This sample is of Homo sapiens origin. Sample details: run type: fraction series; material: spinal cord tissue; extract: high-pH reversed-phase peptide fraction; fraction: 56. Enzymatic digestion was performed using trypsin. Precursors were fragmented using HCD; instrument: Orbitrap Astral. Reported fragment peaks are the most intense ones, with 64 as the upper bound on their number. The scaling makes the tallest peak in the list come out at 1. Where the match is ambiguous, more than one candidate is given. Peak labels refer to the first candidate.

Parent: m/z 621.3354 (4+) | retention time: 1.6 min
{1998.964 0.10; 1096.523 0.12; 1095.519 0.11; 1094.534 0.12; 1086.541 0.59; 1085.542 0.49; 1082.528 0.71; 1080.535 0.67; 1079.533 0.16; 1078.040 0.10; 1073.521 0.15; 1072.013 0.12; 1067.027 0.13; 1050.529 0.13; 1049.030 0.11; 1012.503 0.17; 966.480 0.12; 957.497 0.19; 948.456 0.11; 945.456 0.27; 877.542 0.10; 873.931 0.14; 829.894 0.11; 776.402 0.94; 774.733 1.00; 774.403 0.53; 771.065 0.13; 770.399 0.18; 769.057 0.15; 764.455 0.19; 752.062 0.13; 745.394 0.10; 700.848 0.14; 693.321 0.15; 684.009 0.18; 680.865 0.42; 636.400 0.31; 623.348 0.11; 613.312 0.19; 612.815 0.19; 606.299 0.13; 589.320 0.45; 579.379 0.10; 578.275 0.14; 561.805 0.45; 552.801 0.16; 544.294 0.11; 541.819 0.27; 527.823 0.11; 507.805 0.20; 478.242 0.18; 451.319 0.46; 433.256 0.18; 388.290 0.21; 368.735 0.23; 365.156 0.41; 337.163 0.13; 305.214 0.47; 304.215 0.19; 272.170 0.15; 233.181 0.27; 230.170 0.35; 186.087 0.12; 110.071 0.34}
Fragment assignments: 451.319 -> y1 +K(tmtpro) | 304.215 -> y2 2+ +R | 368.735 -> y3 2+ +E | 433.256 -> y4 2+ +E | 561.805 -> y6 2+ +QE | 700.848 -> y8 2+ +YD | 829.894 -> y10 2+ +EE | 541.819 -> b4 2+ | 623.348 -> b5 2+ +Y | 680.865 -> b6 2+ +D | 873.931 -> b9 2+ +QEE | 552.801 -> y6-H2O 2+ | 305.214 -> whole tag
Candidate peptides: {"(tmtpro)-SK(tmtpro)EEYDQEEERK(tmtpro)": 0.99}
Modifications: a TMTpro tag on the N-terminus, a TMTpro tag on K2 and a TMTpro tag on K12 | Formula: C88[13C]21H175N21[15N]6O37 | Monoisotopic mass: 2481.3169 Da | Mass error: -1.8 ppm | Backbone bonds with an ion: 8 of 11 | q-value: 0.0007 | Source protein: Cilia- and flagella-associated protein 36 (CFAP36, Q96G28) | Position in protein: 164-175 | Protein's organism: Homo sapiens | Measured neutral mass: 2481.312 Da | Order taken from the database: S1-K2, Q7-E8